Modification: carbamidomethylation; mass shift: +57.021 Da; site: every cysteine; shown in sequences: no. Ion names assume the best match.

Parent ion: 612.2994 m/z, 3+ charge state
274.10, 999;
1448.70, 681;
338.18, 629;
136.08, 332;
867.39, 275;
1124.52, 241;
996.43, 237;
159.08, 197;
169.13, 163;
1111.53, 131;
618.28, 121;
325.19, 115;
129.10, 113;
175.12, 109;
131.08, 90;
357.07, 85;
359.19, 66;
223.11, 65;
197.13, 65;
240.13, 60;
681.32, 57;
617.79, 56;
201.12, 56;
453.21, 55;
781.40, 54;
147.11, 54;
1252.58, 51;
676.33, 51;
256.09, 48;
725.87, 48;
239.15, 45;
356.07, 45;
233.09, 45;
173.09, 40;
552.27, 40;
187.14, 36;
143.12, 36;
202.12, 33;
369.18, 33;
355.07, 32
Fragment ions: 131.08 is a2 | 136.08 is imm(Y) | 159.08 is b2 | 169.13 is int(PV-28) | 175.12 is y1 | 197.13 is int(PV) | 256.09 is b3-18 | 274.10 is b3 | 325.19 is int(PVQ) | 338.18 is y2 | 369.18 is b4-18 | 453.21 is y3 | 617.79 is y10-18^2 | 618.28 is y10-17^2 | 676.33 is y11^2 | 681.32 is y5 | 781.40 is y13^2 | 867.39 is y7 | 996.43 is y8 | 1124.52 is y9 | 1252.58 is y10 | 1448.70 is y12
Best match: TGDLPVQKEGEEVDYR (confident, 99%)
Mods: none
Elemental formula: C78H123N21O30
Calculated mass: 1833.8745 Da
Error: +1.0 ppm
Backbone bonds with an ion: 12 of 15
Neutral mass: 1833.876 Da

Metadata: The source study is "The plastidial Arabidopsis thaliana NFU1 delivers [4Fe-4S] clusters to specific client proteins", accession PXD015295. The sample is from Arabidopsis thaliana. Sample details: material: seedlings; time: 14 days; extract: anti-GFP co-immunoprecipitate. Cleaved with trypsin. Instrument | Q Exactive. Fragments with a clear isotope pattern were recalculated as singly charged ions.